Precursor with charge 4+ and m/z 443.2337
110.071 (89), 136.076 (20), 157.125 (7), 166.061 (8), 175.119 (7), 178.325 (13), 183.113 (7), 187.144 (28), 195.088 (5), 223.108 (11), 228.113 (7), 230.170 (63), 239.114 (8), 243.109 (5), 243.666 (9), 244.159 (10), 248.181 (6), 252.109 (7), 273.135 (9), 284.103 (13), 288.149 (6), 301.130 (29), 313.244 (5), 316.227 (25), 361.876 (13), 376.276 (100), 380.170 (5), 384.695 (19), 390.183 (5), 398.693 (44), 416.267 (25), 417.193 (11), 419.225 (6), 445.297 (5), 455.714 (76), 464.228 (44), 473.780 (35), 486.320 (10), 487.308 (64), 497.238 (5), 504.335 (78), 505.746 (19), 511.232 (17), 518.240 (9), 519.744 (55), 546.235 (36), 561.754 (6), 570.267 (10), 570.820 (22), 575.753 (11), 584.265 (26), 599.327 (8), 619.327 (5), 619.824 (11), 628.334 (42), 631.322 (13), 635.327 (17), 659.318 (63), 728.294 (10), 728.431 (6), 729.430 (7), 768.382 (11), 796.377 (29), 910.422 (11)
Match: RMEELHNQEVQK[TMT6plex]
Conf.: firm
Modifications: a TMT 6/10/11-plex tag on K12
Calculated monoisotopic mass: 1768.9093 Da
Mass error: -2.0 ppm
Intensity explained: 61%
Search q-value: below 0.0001
Protein: Non-POU domain-containing octamer-binding protein (NONO, Q15233)
Protein positions: 325-336
Species: Homo sapiens
Observed mass: 1768.906 Da
Labelled peaks: 110.071 Imm-H | 230.170 tag ion | 243.109 internal NQ | 244.159 y2-NH3++ | 252.109 internal HN | 288.149 b2+ | 376.276 y1+ | 380.170 internal HNQ | 390.183 b6-NH3++ | 398.693 b6++ | 417.193 b3+ | 455.714 b7++ | 487.308 y2-NH3+ | 504.335 y2+ | 511.232 b8-NH3++ | 518.240 a4+ | 519.744 b8++ | 546.235 b4+ | 575.753 b9-NH3++ | 584.265 b9++ | 631.322 a5+ | 659.318 b5+ | 768.382 a6+ | 796.377 b6+ | 910.422 b7+

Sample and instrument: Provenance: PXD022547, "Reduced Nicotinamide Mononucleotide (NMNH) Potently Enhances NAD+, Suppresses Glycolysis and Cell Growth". The sample material stems from Homo sapiens. Experimental condition: material: cultured cells. The proteins underwent trypsin digestion. Recorded with HCD fragmentation (instrument: Orbitrap Fusion Lumos).